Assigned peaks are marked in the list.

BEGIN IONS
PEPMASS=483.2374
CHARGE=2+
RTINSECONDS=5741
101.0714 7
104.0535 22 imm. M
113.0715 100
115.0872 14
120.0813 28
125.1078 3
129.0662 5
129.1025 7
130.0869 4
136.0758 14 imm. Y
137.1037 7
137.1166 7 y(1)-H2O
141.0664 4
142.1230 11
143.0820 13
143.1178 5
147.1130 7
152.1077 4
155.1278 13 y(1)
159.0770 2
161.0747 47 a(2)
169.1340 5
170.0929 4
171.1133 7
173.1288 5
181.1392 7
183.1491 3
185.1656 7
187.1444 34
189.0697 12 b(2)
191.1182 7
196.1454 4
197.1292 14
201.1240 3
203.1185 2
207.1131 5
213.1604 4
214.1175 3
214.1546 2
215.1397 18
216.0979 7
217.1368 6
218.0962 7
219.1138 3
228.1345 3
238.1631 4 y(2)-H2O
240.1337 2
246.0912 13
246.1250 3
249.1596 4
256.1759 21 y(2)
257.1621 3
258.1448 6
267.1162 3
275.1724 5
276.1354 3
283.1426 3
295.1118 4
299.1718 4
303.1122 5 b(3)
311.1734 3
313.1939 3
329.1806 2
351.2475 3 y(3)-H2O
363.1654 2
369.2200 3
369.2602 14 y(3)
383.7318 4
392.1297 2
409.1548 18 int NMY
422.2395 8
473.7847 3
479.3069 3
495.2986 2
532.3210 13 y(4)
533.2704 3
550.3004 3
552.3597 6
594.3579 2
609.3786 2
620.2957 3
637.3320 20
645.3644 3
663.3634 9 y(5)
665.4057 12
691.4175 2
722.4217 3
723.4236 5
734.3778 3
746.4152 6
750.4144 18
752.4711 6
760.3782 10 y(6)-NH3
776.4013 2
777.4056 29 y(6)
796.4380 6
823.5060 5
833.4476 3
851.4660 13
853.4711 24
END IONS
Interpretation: GMNMYLTK(+8)
Assignment confidence: confident
PTMs: a heavy SILAC label on K8
Matched intensity: 28%
Cleavages seen: 6 of 7
Measured neutral mass: 964.460 Da
Stretches of unproven order: G1-M2

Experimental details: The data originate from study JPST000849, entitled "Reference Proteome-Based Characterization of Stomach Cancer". Sample: Homo sapiens. Sample details: strain: MKN-74; material: cells; health: stomach cancer; fraction: fraction 7. Digestion: trypsin. Instrument: Q Exactive; fragmentation: HCD.